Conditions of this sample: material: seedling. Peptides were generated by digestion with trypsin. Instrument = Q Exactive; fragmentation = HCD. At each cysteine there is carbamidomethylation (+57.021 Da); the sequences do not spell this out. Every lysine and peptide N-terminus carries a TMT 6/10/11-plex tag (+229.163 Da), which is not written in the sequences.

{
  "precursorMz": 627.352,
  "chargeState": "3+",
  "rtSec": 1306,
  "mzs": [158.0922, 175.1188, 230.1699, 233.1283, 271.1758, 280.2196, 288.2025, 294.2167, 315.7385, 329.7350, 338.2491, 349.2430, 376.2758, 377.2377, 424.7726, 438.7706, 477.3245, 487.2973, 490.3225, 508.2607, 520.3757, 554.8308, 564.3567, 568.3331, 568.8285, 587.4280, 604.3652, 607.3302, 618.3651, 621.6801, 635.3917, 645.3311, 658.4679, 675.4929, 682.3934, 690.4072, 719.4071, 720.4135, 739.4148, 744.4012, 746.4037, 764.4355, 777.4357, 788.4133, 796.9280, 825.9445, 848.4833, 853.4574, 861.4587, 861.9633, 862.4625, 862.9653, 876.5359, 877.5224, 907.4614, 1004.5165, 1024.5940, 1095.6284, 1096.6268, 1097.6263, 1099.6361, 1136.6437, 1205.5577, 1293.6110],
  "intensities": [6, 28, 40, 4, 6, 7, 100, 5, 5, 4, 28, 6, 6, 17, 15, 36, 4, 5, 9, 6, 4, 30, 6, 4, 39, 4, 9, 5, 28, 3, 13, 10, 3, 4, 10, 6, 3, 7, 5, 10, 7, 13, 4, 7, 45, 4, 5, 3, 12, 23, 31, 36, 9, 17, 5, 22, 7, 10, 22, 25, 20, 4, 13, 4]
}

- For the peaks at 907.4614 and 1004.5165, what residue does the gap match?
  The match is proline (P): gap 97.0551, residue mass 97.0528.

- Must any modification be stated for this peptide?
  Yes. Modification entry: dioxidation on W3.

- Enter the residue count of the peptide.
  It contains 11 residues.

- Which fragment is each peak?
  - 175.1188: y1
- 288.2025: y2
- 645.3311: y5
- 744.4012: y6
- 907.4614: y7
- 1004.5165: y8
- 1293.6110: y10
- 587.4280: b1
- 294.2167: b1++
- 658.4679: b2
- 329.7350: b2++
- 876.5359: b3
- 438.7706: b3++
- 487.2973: b4++
- 1136.6437: b5
- 568.8285: b5++
- 618.3651: b6++
- 682.3934: b7++
- 739.4148: b8++
- 796.9280: b9++
- 158.0922: y1-NH3
- 271.1758: y2-NH3
- 1205.5577: y9-NH3
- 788.4133: b9-NH3++
- 621.6801: parent-NH3+++
- 230.1699: whole tag

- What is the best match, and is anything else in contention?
  KAW(+31.99)PYVQNDLR
Confidence: strong, 90%
Alternative assignments: none close

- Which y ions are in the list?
  y1, y2, y5, y6, y7, y8 and y10.

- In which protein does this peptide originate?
  Oxygen-evolving enhancer protein 3-1, chloroplastic (PSBQ1, Q9XFT3), residues 144 to 154; it is shared, with other genes numbering 5.

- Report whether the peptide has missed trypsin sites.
  It contains 1, located after K1.

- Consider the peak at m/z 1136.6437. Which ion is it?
  mz=1136.6437; ion=b5; description=the first 5 residues (KAWPY), charge 1+